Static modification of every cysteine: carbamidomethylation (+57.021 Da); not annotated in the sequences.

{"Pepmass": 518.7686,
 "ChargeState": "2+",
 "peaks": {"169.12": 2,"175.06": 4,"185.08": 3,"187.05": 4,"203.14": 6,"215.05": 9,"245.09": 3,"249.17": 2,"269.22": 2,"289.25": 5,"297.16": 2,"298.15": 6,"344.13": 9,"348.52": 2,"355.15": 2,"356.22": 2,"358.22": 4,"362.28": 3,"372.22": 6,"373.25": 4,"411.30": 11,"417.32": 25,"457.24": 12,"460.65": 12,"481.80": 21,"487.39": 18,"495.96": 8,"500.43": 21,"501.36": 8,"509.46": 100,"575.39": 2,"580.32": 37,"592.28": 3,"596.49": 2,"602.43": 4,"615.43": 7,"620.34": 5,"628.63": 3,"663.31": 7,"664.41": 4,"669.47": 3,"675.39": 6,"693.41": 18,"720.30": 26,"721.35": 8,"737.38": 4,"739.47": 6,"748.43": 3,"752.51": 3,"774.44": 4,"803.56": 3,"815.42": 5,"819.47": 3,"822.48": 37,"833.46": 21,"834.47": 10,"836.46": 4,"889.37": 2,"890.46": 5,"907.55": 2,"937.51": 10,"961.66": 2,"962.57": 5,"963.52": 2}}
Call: VDELYQAAK - very high, 99%
Modifications: none | Calculated mass: 1035.5237 Da | Precursor error: -1.0 ppm | Share of listed intensity explained: 50% | Backbone bonds with an ion: 8 of 8 | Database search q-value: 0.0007 | Protein: Superoxide dismutase [Mn/Fe] 2 (sodM, P66830) | Species: Staphylococcus aureus | Observed mass: 1035.523 Da | Order not fixed by the main ion series: none
Annotation: precursor-H2O++ = 509.46, y7 = 822.48, y5 = 580.32, y4 = 417.32, y6 = 693.41, b4 = 457.24, y8 = 937.51, b2 = 215.05, b3 = 344.13, y6-H2O = 675.39, b5 = 620.34, b8 = 890.46, y3 = 289.25, a2 = 187.05, b6 = 748.43, b7 = 819.47, a5 = 592.28

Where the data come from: Organism of origin: Staphylococcus aureus subsp. aureus str. Newman. Conditions of this sample: strain: Newman; material: cells; medium: chemically defined medium without methionine; treatment: methionine addition after methionine deprivation; dose: 10 mM methionine. Cleavage enzyme: trypsin. Fragment m/z values are accurate only to about 0.5.